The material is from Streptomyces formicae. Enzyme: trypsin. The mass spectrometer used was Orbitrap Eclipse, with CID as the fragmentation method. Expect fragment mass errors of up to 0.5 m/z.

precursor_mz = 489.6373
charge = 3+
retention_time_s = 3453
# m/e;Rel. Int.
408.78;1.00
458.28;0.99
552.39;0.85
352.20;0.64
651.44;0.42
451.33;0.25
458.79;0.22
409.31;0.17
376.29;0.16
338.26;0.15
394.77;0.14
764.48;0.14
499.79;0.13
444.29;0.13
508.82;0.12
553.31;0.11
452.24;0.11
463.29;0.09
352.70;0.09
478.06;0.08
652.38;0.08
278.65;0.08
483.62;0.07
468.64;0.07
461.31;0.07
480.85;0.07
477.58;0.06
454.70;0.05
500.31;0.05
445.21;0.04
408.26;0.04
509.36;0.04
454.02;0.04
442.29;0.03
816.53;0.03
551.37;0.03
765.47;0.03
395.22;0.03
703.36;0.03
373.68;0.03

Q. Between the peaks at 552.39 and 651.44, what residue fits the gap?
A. Observed 99.05, residue mass 99.07, matched to valine (V).

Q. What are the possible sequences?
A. (tmtpro)-HNFLVTK(tmtpro)
How sure: 99%

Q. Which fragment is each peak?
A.
- y1, 451.33
- y2, 552.39
- y3, 651.44
- y4, 764.48
- b1, 442.29
- b2++, 278.65
- b3, 703.36
- b3++, 352.20
- b4, 816.53
- b4++, 408.78
- b5++, 458.28
- b6++, 508.82
- b6-H2O++, 499.79
- y1 13C, 452.24
- y2 13C, 553.31
- y3 13C, 652.38
- y4 13C, 765.47